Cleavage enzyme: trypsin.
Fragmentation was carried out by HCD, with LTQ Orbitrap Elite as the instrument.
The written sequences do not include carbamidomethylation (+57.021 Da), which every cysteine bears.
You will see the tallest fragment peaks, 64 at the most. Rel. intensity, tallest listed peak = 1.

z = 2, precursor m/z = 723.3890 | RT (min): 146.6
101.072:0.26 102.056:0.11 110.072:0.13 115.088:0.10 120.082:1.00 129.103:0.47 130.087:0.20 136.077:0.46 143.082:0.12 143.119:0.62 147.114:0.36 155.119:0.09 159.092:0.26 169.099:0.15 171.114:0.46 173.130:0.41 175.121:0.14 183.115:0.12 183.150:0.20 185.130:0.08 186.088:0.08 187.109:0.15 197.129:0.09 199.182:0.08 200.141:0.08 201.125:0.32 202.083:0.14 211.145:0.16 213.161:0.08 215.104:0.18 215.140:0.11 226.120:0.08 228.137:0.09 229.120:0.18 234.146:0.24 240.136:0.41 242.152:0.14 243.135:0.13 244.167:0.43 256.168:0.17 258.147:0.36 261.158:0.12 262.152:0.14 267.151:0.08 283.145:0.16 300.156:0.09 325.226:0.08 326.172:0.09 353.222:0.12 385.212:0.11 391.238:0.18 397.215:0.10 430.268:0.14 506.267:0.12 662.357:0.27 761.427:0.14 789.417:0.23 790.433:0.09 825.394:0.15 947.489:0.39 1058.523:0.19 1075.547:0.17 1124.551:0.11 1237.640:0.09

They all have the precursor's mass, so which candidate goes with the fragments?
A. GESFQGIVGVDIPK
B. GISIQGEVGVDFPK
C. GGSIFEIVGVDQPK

Option: B; peptide: GISIQGEVGVDFPK. Ion matches (b and y): 2 for A, 10 for B and 3 for C.

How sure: almost certain, 99%
Peak assignments:
mz,ion
101.072,imm. Q
102.056,imm. E
120.082,imm. F
129.103,y1-H2O
130.087,y1-NH3
143.119,a2
147.114,y1
171.114,b2
173.130,int IS-CO
183.115,int IS-H2O
186.088,int QG
187.109,int VD-CO
201.125,int IS
215.104,int VD
229.120,int EV
240.136,b3-H2O
242.152,int IQ
244.167,y2
256.168,int VGV
258.147,b3
353.222,b4-H2O
385.212,int EVGV
391.238,y3
506.267,y4
662.357,y6
761.427,y7
947.489,y9
1058.523,y10-NH3
1075.547,y10